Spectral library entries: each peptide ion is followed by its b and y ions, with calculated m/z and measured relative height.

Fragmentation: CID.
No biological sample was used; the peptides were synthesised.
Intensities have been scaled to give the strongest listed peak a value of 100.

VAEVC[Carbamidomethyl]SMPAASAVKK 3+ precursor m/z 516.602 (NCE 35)
147.113 1 y1
171.113 7 b2
223.160 1 y4++
266.676 1 y5++
275.208 1 y2
300.155 5 b3
302.195 1 y6++
337.713 1 y7++
374.276 1 y3
386.240 6 y8++
399.224 3 b4
445.313 1 y4
451.760 2 y9++
495.276 5 y10++
532.345 1 y5
559.254 1 b5
575.291 15 y11++
603.382 1 y6
624.826 29 y12++
646.286 1 b6
674.420 1 y7
689.347 100 y13++
701.347 1 b14++
724.865 31 y14++
771.472 5 y8
777.327 1 b7
874.380 1 b8
902.513 1 y9
945.417 1 b9
989.545 1 y10
1016.454 1 b10
1103.486 1 b11
1149.575 1 y11
1174.523 1 b12
1248.644 1 y12
1273.592 1 b13

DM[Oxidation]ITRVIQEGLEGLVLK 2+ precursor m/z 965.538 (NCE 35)
359.265 7 y3
376.154 2 b3
472.349 6 y4
477.201 2 b4
479.284 3 y9++
487.260 3 b8++
529.371 20 y5
543.314 3 y10++
580.292 14 b10++
633.302 4 b5
636.834 9 b11++
649.390 5 y12++
658.413 9 y6
701.356 13 b12++
727.440 9 y13++
729.867 26 b13++
732.371 9 b6
771.497 11 y7
777.964 11 y14++
786.409 18 b14++
828.519 24 y8
834.506 20 y15++
845.455 36 b7
892.485 19 b16++
908.024 100 y16++
957.562 22 y9
973.514 11 b8
1085.620 8 y10
1102.556 29 b9
1159.578 12 b10
1198.704 9 y11
1272.662 11 b11
1297.773 7 y12
1401.704 16 b12
1453.874 2 y13
1458.726 7 b13
1554.921 2 y14
1571.810 6 b14
1668.005 1 y15
1670.878 18 b15
1783.962 6 b16
1815.041 1 y16

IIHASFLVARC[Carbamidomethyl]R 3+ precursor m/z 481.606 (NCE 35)
168.078 1 y2++
175.119 1 y1
182.621 1 b3++
218.139 1 b4++
227.175 3 b2
246.129 1 y3++
331.182 1 y5++
335.150 1 y2
335.190 1 b6++
364.234 7 b3
387.724 1 y6++
435.271 2 b4
441.266 1 b8++
461.258 2 y7++
491.251 1 y3
522.303 1 b5
540.293 23 y9++
554.835 1 b10++
562.288 1 y4
608.822 100 y10++
634.850 1 b11++
661.356 1 y5
665.364 6 y11++
669.372 1 b6
774.440 1 y6
782.456 1 b7
881.524 1 b8
921.509 1 y7
952.561 1 b9
1008.541 1 y8

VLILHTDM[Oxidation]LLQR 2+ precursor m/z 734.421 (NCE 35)
213.160 8 b2
303.178 8 y2
326.244 29 b3
339.221 1 b6++
396.208 1 y6++
416.262 8 y3
439.328 9 b4
446.731 1 y7++
470.252 1 b8++
515.261 58 y8++
526.794 1 b9++
529.346 7 y4
571.803 48 y9++
576.387 29 b5
583.336 2 b10++
628.345 52 y10++
647.365 1 b11++
676.381 31 y5
677.434 23 b6
684.887 14 y11++
791.408 28 y6
792.461 27 b7
892.456 96 y7
939.497 5 b8
1029.515 100 y8
1052.581 7 b9
1142.599 28 y9
1165.665 9 b10
1255.683 7 y10
1293.724 8 b11
1368.767 1 y11

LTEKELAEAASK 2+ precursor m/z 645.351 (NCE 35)
215.139 3 b2
234.145 13 y2
305.182 9 y3
344.182 3 b3
345.195 1 y7++
357.705 1 b6++
376.219 32 y4
393.224 1 b7++
457.745 2 b8++
472.277 7 b4
473.764 21 y9++
493.264 3 b9++
505.262 19 y5
538.285 17 y10++
572.298 4 b11++
576.299 45 y6
588.809 53 y11++
601.319 20 b5
689.383 58 y7
714.403 15 b6
785.440 12 b7
818.425 100 y8
914.483 19 b8
946.520 37 y9
985.520 8 b9
1056.557 17 b10
1075.563 24 y10
1143.589 9 b11
1176.611 3 y11

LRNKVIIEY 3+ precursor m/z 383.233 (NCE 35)
135.600 1 b2++
182.081 100 y1
256.669 1 b4++
270.192 10 b2
306.203 7 b5++
311.124 4 y2
362.745 27 b6++
384.235 1 b3
419.287 51 b7++
424.208 6 y3
512.330 1 b4
517.803 1 y8++
537.292 44 y4
611.399 1 b5
636.360 1 y5
724.483 1 b6
837.567 1 b7
878.498 1 y7

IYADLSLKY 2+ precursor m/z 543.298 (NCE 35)
182.081 19 y1
277.155 32 b2
310.176 9 y2
312.192 1 y5++
348.192 6 b3
405.224 1 y7++
423.260 4 y3
452.761 17 b8++
463.219 7 b4
486.755 3 y8++
510.292 12 y4
576.303 9 b5
623.376 7 y5
663.335 5 b6
738.403 16 y6
776.419 26 b7
809.440 100 y7
904.514 46 b8
972.504 11 y8

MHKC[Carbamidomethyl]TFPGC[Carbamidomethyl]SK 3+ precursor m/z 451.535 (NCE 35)
147.113 1 y1
197.591 1 y3++
199.104 1 b3++
226.102 1 y4++
234.145 2 y2
269.107 10 b2
274.628 29 y5++
279.120 1 b4++
329.644 1 b5++
394.175 43 y3
397.202 1 b3
403.178 63 b6++
542.749 19 y9++
548.250 100 y5
557.232 4 b4
560.230 1 b9++
603.746 3 b10++
611.279 25 y10++
658.280 2 b5
695.318 2 y6
796.366 1 y7
805.348 9 b6
956.396 1 y8

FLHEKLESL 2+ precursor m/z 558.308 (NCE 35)
219.134 6 y2
261.160 3 b2
264.134 1 b4++
295.181 1 y5++
328.182 1 b5++
348.177 1 y3
384.724 1 b6++
398.219 10 b3
428.232 100 y7++
449.245 4 b7++
461.261 1 y4
484.774 6 y8++
492.761 11 b8++
527.261 5 b4
589.356 4 y5
655.356 2 b5
718.398 14 y6
768.440 3 b6
855.457 15 y7
897.483 11 b7
968.541 1 y8
984.515 1 b8

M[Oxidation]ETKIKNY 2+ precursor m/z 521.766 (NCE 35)
182.081 22 y1
269.155 1 y4++
277.085 11 b2
296.124 16 y2
310.160 5 b5++
333.203 1 y5++
374.207 8 b6++
378.133 7 b3
424.219 17 y3
431.229 100 b7++
448.248 4 y7++
506.228 11 b4
537.303 10 y4
619.312 17 b5
665.398 11 y5
747.407 28 b6
766.446 26 y6
861.450 16 b7
895.488 3 y7